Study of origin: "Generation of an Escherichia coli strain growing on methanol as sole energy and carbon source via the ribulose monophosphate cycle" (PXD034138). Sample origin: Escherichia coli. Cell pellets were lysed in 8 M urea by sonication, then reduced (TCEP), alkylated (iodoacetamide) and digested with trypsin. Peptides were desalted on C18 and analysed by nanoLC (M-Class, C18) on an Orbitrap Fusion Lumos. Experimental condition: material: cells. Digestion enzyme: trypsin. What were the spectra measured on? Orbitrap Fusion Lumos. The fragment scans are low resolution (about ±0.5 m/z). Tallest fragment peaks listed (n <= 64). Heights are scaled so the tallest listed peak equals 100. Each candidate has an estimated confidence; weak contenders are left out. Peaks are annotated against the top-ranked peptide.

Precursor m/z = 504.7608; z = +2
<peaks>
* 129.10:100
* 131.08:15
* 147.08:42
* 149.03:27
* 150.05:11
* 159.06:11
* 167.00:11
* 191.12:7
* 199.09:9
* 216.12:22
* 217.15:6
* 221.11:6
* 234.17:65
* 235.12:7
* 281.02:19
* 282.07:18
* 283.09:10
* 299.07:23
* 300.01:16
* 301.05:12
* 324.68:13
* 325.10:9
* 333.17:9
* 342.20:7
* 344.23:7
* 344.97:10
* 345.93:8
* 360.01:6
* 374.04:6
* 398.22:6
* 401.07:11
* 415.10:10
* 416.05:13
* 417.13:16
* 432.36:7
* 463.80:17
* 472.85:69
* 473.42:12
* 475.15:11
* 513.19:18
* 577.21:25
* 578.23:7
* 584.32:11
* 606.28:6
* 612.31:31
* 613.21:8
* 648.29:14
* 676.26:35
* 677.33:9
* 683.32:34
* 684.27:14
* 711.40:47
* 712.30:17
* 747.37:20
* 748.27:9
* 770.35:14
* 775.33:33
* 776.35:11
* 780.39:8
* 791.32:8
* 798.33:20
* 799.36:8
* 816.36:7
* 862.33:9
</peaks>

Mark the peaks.
129.10 is y1-18; 234.17 is y2; 147.08 is y1; 676.26 is b6; 775.33 is b7; 577.21 is b5; 216.12 is y2-18; 747.37 is a7; 131.08 is a2; 648.29 is a6; 159.06 is b2; 776.35 is b7 M+1; 677.33 is b6 M+1; 333.17 is y3; 862.33 is b8; 432.36 is y4; 578.23 is b5 M+1

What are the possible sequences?
SAM[Oxidation]RDVVSK (99%)

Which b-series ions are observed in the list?
b2, b5, b6, b7 and b8.

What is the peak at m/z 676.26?
The ion at m/z 676.26 is b6, corresponding to the first 6 residues (SAMRDV), charge 1+.